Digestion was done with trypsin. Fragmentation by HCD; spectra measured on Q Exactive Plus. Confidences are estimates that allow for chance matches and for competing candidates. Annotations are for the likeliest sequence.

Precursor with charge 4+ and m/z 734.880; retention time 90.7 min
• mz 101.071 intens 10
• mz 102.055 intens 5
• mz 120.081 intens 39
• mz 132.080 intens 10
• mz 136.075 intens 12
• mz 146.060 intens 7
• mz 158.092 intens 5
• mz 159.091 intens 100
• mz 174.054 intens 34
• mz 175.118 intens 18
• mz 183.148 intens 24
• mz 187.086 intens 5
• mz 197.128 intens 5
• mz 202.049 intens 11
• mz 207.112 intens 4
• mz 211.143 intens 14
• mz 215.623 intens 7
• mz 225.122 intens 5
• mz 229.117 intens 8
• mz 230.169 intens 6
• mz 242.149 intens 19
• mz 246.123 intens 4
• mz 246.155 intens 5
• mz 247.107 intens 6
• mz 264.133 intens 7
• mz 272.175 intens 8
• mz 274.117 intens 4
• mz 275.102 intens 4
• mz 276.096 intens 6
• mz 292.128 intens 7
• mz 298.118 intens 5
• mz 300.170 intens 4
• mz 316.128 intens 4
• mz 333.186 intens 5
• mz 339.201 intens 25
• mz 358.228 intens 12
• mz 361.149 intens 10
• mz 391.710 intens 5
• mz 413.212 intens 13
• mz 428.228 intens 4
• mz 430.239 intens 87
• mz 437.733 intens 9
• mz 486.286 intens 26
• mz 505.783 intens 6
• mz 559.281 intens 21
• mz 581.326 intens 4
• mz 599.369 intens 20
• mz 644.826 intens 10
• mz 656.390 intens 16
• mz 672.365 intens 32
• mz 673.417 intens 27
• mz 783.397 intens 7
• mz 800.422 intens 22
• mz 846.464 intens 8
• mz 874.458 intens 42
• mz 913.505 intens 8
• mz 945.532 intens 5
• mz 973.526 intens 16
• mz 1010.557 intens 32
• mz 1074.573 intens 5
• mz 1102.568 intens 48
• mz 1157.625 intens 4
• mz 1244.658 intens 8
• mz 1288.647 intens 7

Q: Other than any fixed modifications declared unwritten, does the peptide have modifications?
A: Yes. Reportable: a TMT 6/10/11-plex tag on the N-terminus and dioxidation on W5.

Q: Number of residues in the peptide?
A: Residue count: 22.

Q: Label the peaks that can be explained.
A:
175.118	y1
246.155	y2
333.186	y3
430.239	y4
215.623	y4^2+
559.281	y5
672.365	y6
800.422	y7
913.505	y8
1010.557	y9
505.783	y9^2+
1157.625	y10
1244.658	y11
358.228	b1
486.286	b2
599.369	b3
656.390	b4
874.458	b5
973.526	b6
1102.568	b7
1288.647	b8
158.092	y1-17
413.212	y4-17
207.112	y4-17^2+
783.397	y7-17
391.710	y7-18^2+
846.464	a5
945.532	a6
1074.573	a7
183.148	internal PL-28
211.143	internal PL
229.117	internal VE
242.149	internal QL
264.133	internal QY-28
272.175	internal WL-28
276.096	internal GW[Dioxidation]
292.128	internal QY
298.118	internal EW-18
300.170	internal WL
316.128	internal EW
339.201	internal PLQ
428.228	internal WLQ
581.326	internal PLQLE
101.071	imm. Q
102.055	imm. E
120.081	imm. F
136.075	imm. Y
159.091	imm. W
230.169	cleaved tag

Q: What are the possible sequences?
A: [TMT6plex]-QQLGW[Dioxidation]VEWLQYSFPLQLEPSAR (90%)

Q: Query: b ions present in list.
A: b1, b2, b3, b4, b5, b6, b7 and b8.